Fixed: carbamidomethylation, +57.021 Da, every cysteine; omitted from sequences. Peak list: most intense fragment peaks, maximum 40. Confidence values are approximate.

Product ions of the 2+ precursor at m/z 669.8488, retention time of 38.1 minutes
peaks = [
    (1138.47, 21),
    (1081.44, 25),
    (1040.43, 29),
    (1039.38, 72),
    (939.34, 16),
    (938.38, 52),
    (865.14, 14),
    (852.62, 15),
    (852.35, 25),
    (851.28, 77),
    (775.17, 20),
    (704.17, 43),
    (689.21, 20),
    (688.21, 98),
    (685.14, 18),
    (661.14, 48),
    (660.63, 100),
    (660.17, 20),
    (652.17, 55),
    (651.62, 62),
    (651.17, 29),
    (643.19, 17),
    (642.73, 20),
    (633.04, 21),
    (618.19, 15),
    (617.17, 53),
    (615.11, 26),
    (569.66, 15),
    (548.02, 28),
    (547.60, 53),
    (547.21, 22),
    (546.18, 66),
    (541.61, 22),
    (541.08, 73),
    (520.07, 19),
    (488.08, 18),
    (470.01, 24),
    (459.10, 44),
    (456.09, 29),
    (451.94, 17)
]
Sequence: EAVTSYAASGALAK
Confidence in the match: 99%
Modified residues: none; Chemical formula: C58H95N15O21; Theoretical neutral mass: 1337.6827 Da; Error: +0.3 ppm; Explained intensity: 62%; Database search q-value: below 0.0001; Source protein: Molybdate ABC transporter substrate-binding protein (modA, A0A7Y2R1S7); Location: 61-74
Fragment ions: 459.10 = y5; 546.18 = y6; 617.17 = y7; 688.21 = y8; 851.28 = y9; 938.38 = y10; 1039.38 = y11; 520.07 = y11^2; 1138.47 = y12; 569.66 = y12^2; 488.08 = b5; 651.17 = b6; 470.01 = b5-H2O; 633.04 = b6-H2O; 704.17 = b7-H2O; 775.17 = b8-H2O; 660.63 = parent-H2O^2; 547.21 = y6+i; 618.19 = y7+i; 689.21 = y8+i; 852.35 = y9+i; 939.34 = y10+i; 1040.43 = y11+i

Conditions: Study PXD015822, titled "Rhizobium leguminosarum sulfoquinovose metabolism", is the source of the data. Species of origin: Rhizobium cf. leguminosarum. The study examines how Rhizobium leguminosarum metabolises sulfoquinovose by comparing whole-cell proteomes of cultures grown with and without sulfoquinovose. Five biological replicates per growth condition were analysed by label-free quantification. Whole-cell lysates in SDS buffer, acetone precipitation, urea/thiourea resuspension, TCEP reduction, chloroacetamide alkylation, overnight trypsin digestion, C18 StageTip cleanup; label-free DDA on LTQ Orbitrap Elite. The sample: material: whole cell lysate; treatment: sulfoquinovose. Protease for the digest: trypsin. Instrument: LTQ Orbitrap Elite (fragmentation by CID). Expect fragment mass errors of up to 0.5 m/z.